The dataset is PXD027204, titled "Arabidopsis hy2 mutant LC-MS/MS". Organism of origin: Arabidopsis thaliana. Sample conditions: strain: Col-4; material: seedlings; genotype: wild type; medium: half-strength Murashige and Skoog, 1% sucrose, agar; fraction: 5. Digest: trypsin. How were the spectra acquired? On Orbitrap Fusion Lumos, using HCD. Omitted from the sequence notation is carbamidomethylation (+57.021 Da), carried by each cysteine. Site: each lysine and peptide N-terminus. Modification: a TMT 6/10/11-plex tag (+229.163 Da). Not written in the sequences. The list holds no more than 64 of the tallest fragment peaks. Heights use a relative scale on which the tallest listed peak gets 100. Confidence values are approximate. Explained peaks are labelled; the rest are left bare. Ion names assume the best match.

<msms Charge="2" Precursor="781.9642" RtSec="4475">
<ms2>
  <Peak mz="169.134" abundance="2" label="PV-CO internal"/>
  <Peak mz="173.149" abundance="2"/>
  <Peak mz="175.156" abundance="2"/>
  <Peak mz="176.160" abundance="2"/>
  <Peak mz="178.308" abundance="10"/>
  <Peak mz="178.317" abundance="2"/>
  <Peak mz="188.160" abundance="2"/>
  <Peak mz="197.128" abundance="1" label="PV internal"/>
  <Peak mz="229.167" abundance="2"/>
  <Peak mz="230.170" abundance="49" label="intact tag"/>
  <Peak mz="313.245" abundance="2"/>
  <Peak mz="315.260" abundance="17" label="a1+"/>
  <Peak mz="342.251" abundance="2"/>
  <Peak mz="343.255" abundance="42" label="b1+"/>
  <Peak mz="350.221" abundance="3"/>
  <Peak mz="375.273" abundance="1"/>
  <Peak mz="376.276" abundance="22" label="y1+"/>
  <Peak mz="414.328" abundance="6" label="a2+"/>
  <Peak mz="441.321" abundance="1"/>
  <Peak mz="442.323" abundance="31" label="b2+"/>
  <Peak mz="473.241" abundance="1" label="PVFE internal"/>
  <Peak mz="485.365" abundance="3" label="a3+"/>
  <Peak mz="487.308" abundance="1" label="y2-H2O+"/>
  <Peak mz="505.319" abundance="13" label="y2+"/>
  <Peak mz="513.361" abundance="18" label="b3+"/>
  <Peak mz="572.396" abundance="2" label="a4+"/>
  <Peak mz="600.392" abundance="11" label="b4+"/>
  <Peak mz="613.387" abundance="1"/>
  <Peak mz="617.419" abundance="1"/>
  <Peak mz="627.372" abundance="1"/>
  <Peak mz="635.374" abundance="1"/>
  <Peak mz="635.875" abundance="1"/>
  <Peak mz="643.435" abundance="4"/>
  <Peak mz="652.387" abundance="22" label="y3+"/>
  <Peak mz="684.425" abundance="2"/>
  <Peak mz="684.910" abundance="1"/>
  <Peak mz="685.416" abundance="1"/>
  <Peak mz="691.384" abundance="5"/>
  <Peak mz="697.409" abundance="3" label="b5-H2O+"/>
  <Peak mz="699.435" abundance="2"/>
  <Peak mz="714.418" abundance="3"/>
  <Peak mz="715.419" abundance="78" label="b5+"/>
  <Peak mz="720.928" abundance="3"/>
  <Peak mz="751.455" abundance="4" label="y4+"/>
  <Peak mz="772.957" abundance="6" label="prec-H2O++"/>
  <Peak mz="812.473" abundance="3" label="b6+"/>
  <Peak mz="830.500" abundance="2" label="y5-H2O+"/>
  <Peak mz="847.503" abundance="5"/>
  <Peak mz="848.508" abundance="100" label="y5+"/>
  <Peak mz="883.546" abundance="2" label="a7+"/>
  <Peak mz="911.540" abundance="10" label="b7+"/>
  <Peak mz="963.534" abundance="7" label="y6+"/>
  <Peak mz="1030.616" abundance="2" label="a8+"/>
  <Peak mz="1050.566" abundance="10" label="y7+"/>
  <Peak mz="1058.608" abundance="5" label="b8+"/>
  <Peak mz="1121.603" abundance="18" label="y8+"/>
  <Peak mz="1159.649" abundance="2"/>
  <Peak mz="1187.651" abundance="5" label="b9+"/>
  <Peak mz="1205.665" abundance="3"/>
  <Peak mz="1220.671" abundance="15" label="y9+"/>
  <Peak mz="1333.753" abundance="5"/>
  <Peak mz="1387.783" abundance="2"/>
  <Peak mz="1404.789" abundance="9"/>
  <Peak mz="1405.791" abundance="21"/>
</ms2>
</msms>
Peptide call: LVASDPVFEK - almost certain, 99%
PTMs: only the fixed ones
Formula: C67[13C]8H121N13[15N]2O20
Monoisotopic mass: 1561.9121 Da
Matched intensity: 83%
Bonds covered: 9 of 9
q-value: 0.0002
Measured neutral mass: 1561.914 Da
Stretches of unproven order: none